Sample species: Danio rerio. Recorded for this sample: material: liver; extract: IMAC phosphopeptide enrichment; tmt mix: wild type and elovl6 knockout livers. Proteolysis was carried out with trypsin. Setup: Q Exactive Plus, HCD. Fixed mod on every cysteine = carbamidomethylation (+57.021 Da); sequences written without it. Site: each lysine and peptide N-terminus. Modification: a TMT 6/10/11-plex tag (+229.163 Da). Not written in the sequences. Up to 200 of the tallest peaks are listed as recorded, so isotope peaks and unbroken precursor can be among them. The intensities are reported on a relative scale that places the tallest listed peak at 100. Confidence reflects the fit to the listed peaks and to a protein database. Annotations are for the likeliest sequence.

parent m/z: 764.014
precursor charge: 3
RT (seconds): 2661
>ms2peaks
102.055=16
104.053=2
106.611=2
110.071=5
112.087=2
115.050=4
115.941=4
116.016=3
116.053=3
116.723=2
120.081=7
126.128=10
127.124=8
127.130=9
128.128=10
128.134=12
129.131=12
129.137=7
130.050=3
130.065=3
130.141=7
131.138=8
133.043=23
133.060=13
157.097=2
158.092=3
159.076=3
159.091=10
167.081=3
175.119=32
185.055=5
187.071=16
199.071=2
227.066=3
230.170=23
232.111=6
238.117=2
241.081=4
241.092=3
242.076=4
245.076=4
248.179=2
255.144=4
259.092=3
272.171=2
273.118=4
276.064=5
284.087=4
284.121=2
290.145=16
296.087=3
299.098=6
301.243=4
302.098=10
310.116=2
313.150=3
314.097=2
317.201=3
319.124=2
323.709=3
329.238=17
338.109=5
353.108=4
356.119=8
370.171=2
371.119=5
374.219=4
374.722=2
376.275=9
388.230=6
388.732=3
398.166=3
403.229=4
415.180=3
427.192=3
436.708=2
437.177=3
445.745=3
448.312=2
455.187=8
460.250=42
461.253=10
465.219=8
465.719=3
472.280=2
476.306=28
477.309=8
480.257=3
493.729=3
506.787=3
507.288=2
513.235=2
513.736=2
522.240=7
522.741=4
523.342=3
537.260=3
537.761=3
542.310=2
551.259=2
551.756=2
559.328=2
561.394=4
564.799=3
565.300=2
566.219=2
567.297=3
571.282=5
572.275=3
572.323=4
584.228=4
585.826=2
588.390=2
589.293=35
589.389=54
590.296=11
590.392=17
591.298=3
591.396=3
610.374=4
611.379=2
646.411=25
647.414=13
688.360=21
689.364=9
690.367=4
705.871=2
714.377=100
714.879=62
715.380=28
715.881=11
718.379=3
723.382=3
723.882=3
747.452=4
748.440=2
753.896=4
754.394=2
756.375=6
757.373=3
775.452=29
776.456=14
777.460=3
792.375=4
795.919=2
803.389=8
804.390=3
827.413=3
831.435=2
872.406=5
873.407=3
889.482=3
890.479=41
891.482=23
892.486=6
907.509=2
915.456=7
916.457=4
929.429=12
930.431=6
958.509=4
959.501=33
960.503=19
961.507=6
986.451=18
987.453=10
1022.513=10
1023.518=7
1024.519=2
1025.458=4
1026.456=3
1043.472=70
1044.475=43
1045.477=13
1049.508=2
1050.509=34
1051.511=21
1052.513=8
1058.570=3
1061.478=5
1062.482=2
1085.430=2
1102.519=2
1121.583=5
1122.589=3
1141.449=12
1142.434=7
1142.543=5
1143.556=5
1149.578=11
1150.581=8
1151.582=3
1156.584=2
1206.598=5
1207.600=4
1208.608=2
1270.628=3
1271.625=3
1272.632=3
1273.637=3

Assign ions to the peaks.
175.119 y1 +R, 290.145 y2 +D, 403.229 y3 +L, 460.250 y4 +G, 589.293 y5 +E, 688.360 y6 +V, 803.389 y7 +D, 1141.449 y11, 329.238 b1 +V, 476.306 b2 +F, 589.389 b3 +I, 646.411 b4 +G, 775.452 b5 +E, 890.479 b6 +D, 1050.509 b7 +C, 1149.578 b8 +V, 1206.598 b9 +G, 158.092 y1-17, 273.118 y2-17, 571.282 y5-18, 872.406 y8-98, 436.708 y8-98(2+), 929.429 y9-98, 465.219 y9-98(2+), 986.451 y10-98, 493.729 y10-98(2+), 1043.472 y11-98, 522.240 y11-98(2+), 1142.543 y12-98, 301.243 a1, 448.312 a2, 561.394 a3, 1022.513 a7, 1121.583 a8, 115.050 int GG, 157.097 int VG, 159.076 int GE-28, 187.071 int GE, 227.066 int ED-18, 245.076 int ED, 276.064 int DC, 284.087 int GED-18, 302.098 int GED, 415.180 int IGED, 102.055 immonium E, 112.087 immonium R-17, 120.081 immonium F, 133.043 immonium C(cam), 230.170 cleaved tag, 126.128 reporter, 127.124 reporter, 127.130 reporter, 128.128 reporter, 128.134 reporter, 129.131 reporter, 129.137 reporter, 130.141 reporter, 131.138 reporter, 461.253 y4 M+1, 465.719 y9-98(2+) M+1, 477.309 b2 M+1, 522.741 y11-98(2+) M+1, 590.296 y5 M+1, 590.392 b3 M+1, 591.298 y5 M+2, 591.396 b3 M+2, 647.414 b4 M+1, 689.364 y6 M+1, 690.367 y6 M+2, 776.456 b5 M+1, 777.460 b5 M+2, 804.390 y7 M+1, 873.407 y8-98 M+1, 891.482 b6 M+1, 892.486 b6 M+2, 930.431 y9-98 M+1, 987.453 y10-98 M+1, 1023.518 a7 M+1, 1024.519 a7 M+2, 1044.475 y11-98 M+1, 1045.477 y11-98 M+2, 1051.511 b7 M+1, 1052.513 b7 M+2, 1122.589 a8 M+1, 1143.556 y12-98 M+1, 1150.581 b8 M+1, 1151.582 b8 M+2, 1207.600 b9 M+1, 1208.608 b9 M+2

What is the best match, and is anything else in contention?
VFIGEDCVGGGS[+79.9663]DVEGLDR
Est. probability: 0.99
Runners-up: -